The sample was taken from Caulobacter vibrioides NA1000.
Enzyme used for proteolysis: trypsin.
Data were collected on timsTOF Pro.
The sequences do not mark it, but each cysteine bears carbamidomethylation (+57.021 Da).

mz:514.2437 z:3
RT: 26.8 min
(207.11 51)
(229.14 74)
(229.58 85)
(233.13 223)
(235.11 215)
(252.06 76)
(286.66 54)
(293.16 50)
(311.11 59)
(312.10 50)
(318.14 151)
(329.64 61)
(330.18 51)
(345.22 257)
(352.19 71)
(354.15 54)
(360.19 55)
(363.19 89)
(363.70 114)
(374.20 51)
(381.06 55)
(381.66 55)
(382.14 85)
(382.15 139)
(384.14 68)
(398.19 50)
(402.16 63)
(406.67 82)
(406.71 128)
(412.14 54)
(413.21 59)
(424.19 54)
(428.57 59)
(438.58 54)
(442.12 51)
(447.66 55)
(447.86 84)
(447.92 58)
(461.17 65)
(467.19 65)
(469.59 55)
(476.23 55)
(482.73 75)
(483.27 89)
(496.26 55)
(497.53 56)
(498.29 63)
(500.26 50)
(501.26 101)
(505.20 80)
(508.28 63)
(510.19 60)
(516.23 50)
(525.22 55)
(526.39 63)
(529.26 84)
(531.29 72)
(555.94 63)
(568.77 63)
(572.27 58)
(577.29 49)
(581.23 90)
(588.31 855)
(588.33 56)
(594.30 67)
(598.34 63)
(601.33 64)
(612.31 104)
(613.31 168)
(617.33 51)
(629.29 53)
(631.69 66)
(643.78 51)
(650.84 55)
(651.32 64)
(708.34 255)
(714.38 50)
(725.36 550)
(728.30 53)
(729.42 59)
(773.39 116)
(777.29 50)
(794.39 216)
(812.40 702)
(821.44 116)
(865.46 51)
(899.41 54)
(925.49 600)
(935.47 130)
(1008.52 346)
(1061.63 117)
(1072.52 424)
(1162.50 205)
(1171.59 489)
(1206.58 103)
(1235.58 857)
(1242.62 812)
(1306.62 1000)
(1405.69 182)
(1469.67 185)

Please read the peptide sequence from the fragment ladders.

Precursor m/z 514.2437, charge 3+, neutral mass 1539.709 Da.

The y series is read from the C-terminus and starts from water plus a proton (19.018):
y 345.22: +326.20 = a gap (residues unknown)
y 531.29: +186.07 = maybe W, or A + D, or E + G; order not shown
y 588.31: +57.02 = G
y 725.36: +137.05 = H
y 812.40: +87.04 = S
y 925.49: +113.09 = L/I
y 1072.52: +147.03 = M(+15.99)
y 1235.58: +163.06 = Y
y 1306.62: +71.04 = A
y 1469.67: +163.05 = Y
From the last y ion to the intact peptide (MH+): 71.05 = A

Result: AYAYM(ox)LSHG[186.07 Da][326.20 Da], incomplete where a mass is shown. Each L may be isoleucine.

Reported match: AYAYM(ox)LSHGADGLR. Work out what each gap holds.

186.07 = AD (calculated 186.064)
326.20 = GLR (calculated 326.207)
Calculated mass 1539.714 Da; observed 1539.709 Da.

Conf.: confident
Assignments:
207.11: a2
235.11: b2
345.22: y3
363.19: y7^2
398.19: y8-NH3^2
406.71: y8^2
424.19: internal YM(ox)L
531.29: y5
588.31: y6
708.34: y7-NH3
725.36: y7
794.39: y8-H2O
812.40: y8
925.49: y9
1008.52: y10-CH4SO
1072.52: y10
1171.59: y11-CH4SO
1235.58: y11
1242.62: y12-CH4SO
1306.62: y12
1405.69: y13-CH4SO
1469.67: y13